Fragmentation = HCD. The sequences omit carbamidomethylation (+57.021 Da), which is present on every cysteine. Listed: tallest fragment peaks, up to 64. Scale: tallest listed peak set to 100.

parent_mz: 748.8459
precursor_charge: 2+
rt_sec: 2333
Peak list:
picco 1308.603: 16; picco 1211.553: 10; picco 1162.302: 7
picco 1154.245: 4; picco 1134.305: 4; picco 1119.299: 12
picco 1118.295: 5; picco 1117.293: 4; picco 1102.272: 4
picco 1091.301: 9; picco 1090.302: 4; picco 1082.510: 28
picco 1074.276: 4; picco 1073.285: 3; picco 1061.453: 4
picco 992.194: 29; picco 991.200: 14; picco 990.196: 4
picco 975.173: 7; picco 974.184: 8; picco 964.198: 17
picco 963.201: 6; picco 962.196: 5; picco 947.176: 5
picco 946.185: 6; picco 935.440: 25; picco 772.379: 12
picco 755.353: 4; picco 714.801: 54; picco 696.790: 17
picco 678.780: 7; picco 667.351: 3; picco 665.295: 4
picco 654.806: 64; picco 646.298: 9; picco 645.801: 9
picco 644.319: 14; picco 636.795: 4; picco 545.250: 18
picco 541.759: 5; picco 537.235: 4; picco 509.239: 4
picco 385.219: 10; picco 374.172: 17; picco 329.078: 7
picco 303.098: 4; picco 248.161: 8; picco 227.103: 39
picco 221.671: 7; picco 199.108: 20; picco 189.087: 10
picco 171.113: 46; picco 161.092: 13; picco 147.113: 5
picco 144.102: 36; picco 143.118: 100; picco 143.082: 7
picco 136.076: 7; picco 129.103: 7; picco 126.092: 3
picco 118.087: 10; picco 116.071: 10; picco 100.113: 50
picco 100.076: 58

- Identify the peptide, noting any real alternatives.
  STPEFYQVCHTK
Match confidence: near certain
Other contenders: none

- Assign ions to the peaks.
  y1 = 147.113, y2 = 248.161, y3 = 385.219, y4 = 545.250, y5 = 644.319, y6 = 772.379, y7 = 935.440, y8 = 1082.510, y8^2 = 541.759, y9 = 1211.553, y10 = 1308.603, y10^2 = 654.806, b2 = 189.087, y1-18 = 129.103, y6-17 = 755.353, y10-18^2 = 645.801, y10-17^2 = 646.298, a2 = 161.092, int PEF = 374.172, int PEFY = 537.235, int PEFYQ = 665.295, Y immonium = 136.076